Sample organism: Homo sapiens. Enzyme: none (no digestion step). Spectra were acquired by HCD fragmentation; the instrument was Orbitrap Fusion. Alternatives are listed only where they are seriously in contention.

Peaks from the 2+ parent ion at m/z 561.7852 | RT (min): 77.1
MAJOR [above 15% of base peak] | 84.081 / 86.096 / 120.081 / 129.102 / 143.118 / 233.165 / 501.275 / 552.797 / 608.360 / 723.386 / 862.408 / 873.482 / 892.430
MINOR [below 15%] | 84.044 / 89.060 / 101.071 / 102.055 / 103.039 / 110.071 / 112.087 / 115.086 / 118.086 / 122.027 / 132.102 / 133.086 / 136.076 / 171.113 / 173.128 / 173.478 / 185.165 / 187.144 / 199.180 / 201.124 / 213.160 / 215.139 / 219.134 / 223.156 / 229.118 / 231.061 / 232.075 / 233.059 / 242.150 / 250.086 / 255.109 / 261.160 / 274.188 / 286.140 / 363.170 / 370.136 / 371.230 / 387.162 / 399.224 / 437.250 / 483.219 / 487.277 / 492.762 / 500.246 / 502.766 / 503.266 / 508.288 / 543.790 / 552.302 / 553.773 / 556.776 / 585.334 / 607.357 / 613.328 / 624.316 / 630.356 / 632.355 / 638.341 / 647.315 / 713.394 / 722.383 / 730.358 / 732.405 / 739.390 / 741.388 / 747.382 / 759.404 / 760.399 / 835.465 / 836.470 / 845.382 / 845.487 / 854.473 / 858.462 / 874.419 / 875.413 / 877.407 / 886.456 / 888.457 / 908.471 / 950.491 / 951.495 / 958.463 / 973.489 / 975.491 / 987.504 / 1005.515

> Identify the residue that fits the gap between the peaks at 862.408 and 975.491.
For a gap of 113.083, the match is leucine or isoleucine (L/I), with residue mass 113.084.

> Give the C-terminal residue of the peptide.
Cysteine, C.

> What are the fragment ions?
mz,ion
122.027,y1 +C
250.086,y2 +Q
363.170,y3 +L
632.355,y5 +RI
747.382,y6 +D
862.408,y7 +D
975.491,y8 +L
261.160,b2 +FL
647.315,b5 +DDR
760.399,b6 +I
873.482,b7 +L
501.275,b8(2+) +Q
232.075,y2-H2O
233.059,y2-NH3
730.358,y6-NH3
845.382,y7-NH3
958.463,y8-NH3
492.762,b8-NH3(2+)
233.165,a2
732.405,a6
845.487,a7
201.124,LD-CO internal
229.118,LD internal
231.061,DD internal
242.150,LQ internal
387.162,DDR internal
500.246,LDDR internal
84.044,immonium Q-NH3
86.096,immonium L/I
101.071,immonium Q
112.087,immonium R-NH3
120.081,immonium F

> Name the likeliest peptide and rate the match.
FLDDRILQC (99%)
Likely interfering peptide: GLDIDGIYRV/2 at m/z 560.80, with y1 118.086, b2 171.113, y2 274.188, b3 286.140, b4 399.224, y3 437.250, y5 607.357, y6 722.383, y7 835.465, y8 950.491